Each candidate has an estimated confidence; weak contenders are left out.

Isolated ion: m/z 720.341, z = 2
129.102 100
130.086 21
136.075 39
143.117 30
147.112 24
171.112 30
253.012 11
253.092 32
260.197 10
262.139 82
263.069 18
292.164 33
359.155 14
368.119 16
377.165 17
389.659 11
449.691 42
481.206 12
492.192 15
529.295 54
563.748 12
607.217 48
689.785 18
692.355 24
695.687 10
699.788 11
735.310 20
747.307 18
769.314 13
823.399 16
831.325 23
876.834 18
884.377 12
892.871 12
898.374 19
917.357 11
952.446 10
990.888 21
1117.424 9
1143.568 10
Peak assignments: 129.102 y1-18, 130.086 y1-17, 136.075 Imm-Y, 143.117 a2, 147.112 y1, 171.112 b2, 260.197 y2, 529.295 y5, 692.355 y6, 823.399 y7, 952.446 y8
Sequence: AVESTEMYPGDIK (99%)
Bond coverage: 7 of 12
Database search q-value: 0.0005
Source protein: Hypoxanthine phosphoribosyltransferase (hpt, A0R593)
Taxon: Mycolicibacterium smegmatis
Measured neutral mass: 1438.667 Da

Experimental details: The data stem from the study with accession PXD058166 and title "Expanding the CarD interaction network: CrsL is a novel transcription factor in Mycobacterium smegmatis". The origin of the sample is Mycolicibacterium smegmatis. Conditions of this sample: material: cells; genotype: CarD-FLAG; treatment: anhydrotetracycline induction; dose: 1 ng/mL anhydrotetracycline; time: stationary phase (24 h); medium: Middlebrook 7H9 with 0.2% glycerol and 0.05% Tween 80; extract: anti-FLAG immunoprecipitation eluate. The protease used was trypsin. Fragmentation was carried out by HCD, with Orbitrap Fusion Lumos as the instrument.